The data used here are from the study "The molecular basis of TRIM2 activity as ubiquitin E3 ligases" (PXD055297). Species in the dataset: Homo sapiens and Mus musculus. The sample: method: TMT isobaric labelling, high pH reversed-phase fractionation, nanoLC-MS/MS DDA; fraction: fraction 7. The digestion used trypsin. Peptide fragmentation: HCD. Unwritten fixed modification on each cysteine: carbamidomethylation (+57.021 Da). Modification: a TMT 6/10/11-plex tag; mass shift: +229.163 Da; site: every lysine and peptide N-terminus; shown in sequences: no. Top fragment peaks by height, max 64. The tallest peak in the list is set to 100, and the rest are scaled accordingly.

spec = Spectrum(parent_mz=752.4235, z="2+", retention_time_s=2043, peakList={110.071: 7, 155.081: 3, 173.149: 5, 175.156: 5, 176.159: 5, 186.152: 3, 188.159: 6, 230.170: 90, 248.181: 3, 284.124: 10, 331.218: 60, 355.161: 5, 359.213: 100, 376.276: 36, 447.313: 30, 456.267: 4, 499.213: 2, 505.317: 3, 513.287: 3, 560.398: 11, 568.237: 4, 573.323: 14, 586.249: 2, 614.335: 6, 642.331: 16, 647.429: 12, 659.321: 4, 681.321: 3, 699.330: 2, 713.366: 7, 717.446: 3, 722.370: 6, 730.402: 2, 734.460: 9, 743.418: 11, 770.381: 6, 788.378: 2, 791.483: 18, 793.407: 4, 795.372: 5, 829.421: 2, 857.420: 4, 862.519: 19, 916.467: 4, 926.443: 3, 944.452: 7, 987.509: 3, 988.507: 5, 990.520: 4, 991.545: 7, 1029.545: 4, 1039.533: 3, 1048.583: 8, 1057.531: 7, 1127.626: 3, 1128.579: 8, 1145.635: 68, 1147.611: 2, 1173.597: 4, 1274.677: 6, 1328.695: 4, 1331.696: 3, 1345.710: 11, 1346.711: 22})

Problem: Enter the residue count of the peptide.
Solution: Its length is 11 residues.

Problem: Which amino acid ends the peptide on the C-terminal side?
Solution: Lysine, K.

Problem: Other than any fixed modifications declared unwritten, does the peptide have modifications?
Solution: Modifications to report: none.

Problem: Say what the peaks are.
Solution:
376.28  y1
447.31  y2
560.40  y3
647.43  y4
734.46  y5
791.48  y6
862.52  y7
1048.58  y9
1145.64  y10
573.32  y10²⁺
359.21  b1
456.27  b2
513.29  b3
642.33  b4
713.37  b5
770.38  b6
857.42  b7
944.45  b8
1057.53  b9
1128.58  b10
1127.63  y10-H2O
926.44  b8-H2O
1039.53  b9-H2O
331.22  a1
614.34  a4
829.42  a7
1029.55  a9
743.42  prec-H2O²⁺
155.08  int PG
284.12  int PGE
355.16  int PGEA
499.21  int PGEAGS
230.17  tag ion

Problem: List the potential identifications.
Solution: EPGEAGSSIAK, probability 99%

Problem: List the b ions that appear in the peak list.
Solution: b1, b2, b3, b4, b5, b6, b7, b8, b9 and b10.

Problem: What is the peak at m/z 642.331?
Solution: m/z 642.331 represents b4, namely the first 4 residues (EPGE), charge 1+.

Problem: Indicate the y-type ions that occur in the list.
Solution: y1, y2, y3, y4, y5, y6, y7, y9 and y10.